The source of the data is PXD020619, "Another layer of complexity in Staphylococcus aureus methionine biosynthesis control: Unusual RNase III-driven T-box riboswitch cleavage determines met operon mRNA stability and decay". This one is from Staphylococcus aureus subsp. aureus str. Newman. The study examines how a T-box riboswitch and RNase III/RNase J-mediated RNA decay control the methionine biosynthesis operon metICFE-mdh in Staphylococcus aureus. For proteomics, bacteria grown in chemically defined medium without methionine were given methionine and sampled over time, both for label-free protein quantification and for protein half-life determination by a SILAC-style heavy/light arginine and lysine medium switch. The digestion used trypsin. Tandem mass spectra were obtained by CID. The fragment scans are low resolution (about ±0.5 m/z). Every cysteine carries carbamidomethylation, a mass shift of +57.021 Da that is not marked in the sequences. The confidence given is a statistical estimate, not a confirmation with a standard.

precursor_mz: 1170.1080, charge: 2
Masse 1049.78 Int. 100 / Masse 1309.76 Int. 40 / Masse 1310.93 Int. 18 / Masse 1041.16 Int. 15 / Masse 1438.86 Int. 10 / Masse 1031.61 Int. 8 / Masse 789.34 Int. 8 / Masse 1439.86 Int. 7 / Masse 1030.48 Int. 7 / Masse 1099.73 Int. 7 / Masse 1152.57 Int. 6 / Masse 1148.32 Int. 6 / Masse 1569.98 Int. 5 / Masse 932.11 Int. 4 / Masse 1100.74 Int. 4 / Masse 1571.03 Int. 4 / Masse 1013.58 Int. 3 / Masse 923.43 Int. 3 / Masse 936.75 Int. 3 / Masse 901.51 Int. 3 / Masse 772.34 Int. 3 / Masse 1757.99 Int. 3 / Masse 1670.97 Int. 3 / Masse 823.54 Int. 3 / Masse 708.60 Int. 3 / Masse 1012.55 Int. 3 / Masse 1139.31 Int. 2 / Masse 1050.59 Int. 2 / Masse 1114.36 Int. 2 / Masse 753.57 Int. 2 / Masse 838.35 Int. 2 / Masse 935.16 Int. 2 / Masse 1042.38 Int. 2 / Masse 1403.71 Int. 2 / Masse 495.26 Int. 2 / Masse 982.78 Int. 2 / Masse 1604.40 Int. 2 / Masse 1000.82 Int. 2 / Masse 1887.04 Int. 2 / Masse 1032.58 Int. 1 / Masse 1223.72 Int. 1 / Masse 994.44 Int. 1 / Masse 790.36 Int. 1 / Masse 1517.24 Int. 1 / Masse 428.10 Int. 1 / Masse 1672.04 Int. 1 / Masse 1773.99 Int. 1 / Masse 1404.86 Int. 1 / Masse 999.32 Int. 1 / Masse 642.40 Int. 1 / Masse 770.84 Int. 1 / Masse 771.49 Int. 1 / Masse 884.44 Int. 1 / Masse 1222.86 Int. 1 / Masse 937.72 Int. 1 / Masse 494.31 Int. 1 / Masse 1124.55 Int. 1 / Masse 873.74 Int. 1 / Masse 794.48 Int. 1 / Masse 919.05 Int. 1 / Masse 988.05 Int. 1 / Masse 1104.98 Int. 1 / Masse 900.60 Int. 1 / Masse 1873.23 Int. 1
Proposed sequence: LQPENSTMEPIYLDNVAVIGK(+8.01)
Estimated confidence: 99%
Mods: a heavy SILAC label on K21
Chemical formula: C97[13C]6H167N23[15N]2O34S
Calculated mass: 2338.1970 Da
Mass error: +1.9 ppm
Taxon: Staphylococcus aureus
Residues whose order the peaks leave open: L1-Q2, P3-N5, P10-I11, N15-K21
Peak labels:
708.60 y7
823.54 y8
901.51 b8
1012.55 b9-H2O
1013.58 b9-NH3
1030.48 b9
1049.78 y19^2
1099.73 y10
1100.74 y10 M+1
1309.76 y12
1310.93 y12 M+1
1403.71 b12
1404.86 b12 M+1
1438.86 y13
1439.86 y13 M+1
1569.98 y14
1571.03 y14 M+1
1670.97 y15
1672.04 y15 M+1
1757.99 y16